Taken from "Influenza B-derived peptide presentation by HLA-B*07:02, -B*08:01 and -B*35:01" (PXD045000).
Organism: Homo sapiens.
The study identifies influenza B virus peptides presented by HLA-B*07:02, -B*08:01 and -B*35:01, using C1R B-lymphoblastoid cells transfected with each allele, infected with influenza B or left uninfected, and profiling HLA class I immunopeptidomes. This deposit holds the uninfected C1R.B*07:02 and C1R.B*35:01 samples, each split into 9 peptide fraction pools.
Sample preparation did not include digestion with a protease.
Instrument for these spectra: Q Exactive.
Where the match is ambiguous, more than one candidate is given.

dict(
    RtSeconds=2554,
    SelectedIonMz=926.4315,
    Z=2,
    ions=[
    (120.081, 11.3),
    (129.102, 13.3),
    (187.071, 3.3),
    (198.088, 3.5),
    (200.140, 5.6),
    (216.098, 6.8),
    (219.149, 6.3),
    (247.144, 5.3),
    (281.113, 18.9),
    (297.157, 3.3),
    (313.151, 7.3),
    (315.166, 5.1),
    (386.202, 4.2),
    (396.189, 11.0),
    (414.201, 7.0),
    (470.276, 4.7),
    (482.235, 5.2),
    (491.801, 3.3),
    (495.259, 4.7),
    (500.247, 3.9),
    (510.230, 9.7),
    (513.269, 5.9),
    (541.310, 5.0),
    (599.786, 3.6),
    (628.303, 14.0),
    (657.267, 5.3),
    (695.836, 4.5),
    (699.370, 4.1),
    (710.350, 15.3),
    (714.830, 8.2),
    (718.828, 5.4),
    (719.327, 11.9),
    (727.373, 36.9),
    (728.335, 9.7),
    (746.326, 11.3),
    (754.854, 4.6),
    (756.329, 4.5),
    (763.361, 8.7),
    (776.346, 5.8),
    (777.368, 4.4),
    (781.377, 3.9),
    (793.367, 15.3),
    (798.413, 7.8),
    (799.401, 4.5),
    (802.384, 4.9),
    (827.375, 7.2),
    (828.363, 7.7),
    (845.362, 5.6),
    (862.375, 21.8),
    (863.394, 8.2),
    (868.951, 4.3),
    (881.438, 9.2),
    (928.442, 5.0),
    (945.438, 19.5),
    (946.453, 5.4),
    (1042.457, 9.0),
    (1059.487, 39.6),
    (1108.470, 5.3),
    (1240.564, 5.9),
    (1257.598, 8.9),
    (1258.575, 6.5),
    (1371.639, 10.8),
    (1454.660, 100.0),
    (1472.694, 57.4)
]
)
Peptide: DAAKNQVAM[+15.9949]NPTNTVFD
Confidence: 98%
Other possibilities: nothing close
PTMs: oxidation on M9
Monoisotopic mass: 1850.8469 Da
Error: +0.8 ppm
Explained intensity: 69%
Backbone bonds with an ion: 12 of 16
Residues whose order the peaks leave open: D1-A2, A3-K4, P11-T12, F16-D17
Peak identities:
| m/z | ion |
|---|---|
| 120.081 | imm(F) |
| 187.071 | b2 |
| 198.088 | internal TN-H2O |
| 200.140 | internal AK |
| 216.098 | internal TN |
| 219.149 | internal VF-CO |
| 247.144 | internal VF |
| 281.113 | y2 |
| 297.157 | internal NTV-H2O |
| 313.151 | internal NPT |
| 315.166 | internal NTV |
| 386.202 | b4 |
| 414.201 | internal PTNT |
| 482.235 | b5-H2O |
| 500.247 | b5 |
| 513.269 | internal PTNTV |
| 628.303 | b6 |
| 710.350 | b7-NH3 |
| 727.373 | b7 |
| 728.335 | b14-NH3^2 |
| 776.346 | y7-NH3 |
| 777.368 | b15-H2O^2 |
| 781.377 | b8-NH3 |
| 793.367 | y7 |
| 798.413 | b8 |
| 945.438 | b9 |
| 1042.457 | b10-NH3 |
| 1059.487 | b10 |
| 1108.470 | y10-NH3 |
| 1240.564 | b12-NH3 |
| 1257.598 | b12 |
| 1371.639 | b13 |
| 1454.660 | b14-H2O |
| 1472.694 | b14 |